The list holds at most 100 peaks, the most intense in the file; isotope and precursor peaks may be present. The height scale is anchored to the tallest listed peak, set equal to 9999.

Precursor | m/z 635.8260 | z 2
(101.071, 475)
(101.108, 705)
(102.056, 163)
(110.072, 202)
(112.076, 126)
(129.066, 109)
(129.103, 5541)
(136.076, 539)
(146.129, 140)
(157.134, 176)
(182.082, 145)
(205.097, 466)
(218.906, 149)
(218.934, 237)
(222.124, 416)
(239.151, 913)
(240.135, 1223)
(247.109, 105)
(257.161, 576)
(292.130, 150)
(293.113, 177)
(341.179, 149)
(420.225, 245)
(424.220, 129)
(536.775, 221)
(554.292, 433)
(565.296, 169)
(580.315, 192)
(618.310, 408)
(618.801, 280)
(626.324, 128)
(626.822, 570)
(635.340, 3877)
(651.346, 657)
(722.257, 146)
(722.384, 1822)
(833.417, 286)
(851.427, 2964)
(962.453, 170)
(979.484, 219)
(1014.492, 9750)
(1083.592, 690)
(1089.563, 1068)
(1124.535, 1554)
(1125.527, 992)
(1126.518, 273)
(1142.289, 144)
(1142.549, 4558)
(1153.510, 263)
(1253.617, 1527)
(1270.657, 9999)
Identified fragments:
m/z 101.071: imm Q
m/z 101.108: a1
m/z 102.056: imm E
m/z 136.076: imm Y
m/z 182.082: y1
m/z 239.151: b2-H2O
m/z 240.135: b2-NH3
m/z 257.161: b2
m/z 292.130: int(QY)
m/z 293.113: y2-H2O
m/z 420.225: b3
m/z 424.220: b7^2
m/z 536.775: b9-NH3^2
m/z 580.315: y4
m/z 626.822: p-H2O^2
m/z 651.346: y5
m/z 722.384: y6
m/z 833.417: y7-H2O
m/z 851.427: y7
m/z 1014.492: y8
m/z 1089.563: b9
m/z 1124.535: y9-H2O
m/z 1142.549: y9
Peptide: KQYEAARLEY
Assignment confidence: high, 99%
Could also be: none found
Molecular formula: C57H87N15O18
Calculated mass: 1269.6354 Da
Mass error: +1.6 ppm
Share of listed intensity explained: 51%
Bonds covered: 8 of 9
Protein's organism: Homo sapiens
Precursor neutral mass: 1269.637 Da

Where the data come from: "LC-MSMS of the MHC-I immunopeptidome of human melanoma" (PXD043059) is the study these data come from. Organism of origin: Homo sapiens. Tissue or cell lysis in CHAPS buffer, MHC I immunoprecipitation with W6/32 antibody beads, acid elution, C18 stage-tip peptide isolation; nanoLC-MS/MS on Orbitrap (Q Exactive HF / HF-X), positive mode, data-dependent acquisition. The sample: extract: MHC class I immunoprecipitated peptides. Take into account that no protease digestion was applied to these peptides.